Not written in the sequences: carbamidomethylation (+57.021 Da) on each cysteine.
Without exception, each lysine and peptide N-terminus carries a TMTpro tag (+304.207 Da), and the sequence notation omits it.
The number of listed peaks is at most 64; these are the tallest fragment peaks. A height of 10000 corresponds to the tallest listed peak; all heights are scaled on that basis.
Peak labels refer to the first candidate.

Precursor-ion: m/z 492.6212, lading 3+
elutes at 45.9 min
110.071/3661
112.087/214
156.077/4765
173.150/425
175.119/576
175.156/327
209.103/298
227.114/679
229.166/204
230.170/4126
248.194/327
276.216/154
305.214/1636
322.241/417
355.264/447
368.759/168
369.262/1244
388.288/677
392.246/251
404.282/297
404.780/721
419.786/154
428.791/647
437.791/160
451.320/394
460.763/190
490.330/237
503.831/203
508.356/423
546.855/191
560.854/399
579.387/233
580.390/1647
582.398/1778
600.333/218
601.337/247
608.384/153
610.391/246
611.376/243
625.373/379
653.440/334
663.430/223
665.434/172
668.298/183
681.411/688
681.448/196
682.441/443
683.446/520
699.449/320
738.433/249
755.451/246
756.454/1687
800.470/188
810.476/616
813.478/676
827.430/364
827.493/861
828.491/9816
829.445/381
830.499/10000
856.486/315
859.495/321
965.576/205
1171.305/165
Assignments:
156.077 y1 +H
227.114 y2 +A
668.298 y6
369.262 b1 2+ +K
404.780 b2 2+ +A
503.831 b4 2+ +PT
560.854 b5 2+ +N
625.373 b6 2+ +E
209.103 y2-H2O
110.071 imm. H
305.214 intact tag
Assignment: KAPTNEAH (very strong)
Calculated monoisotopic mass: 1474.8389 Da
Precursor mass error: +1.9 ppm
Matched intensity: 24%
Backbone bonds with an ion: 6 of 7
Protein match: PWWP domain-containing DNA repair factor 3B (PWWP3B, Q5H9M0)
Residues: 689-696
Taxon: Homo sapiens

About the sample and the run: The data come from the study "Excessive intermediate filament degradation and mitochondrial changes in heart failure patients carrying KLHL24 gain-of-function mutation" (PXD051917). Origin (species): Homo sapiens. For digestion, trypsin was used. Instrument and fragmentation method: Orbitrap Exploris 480, HCD.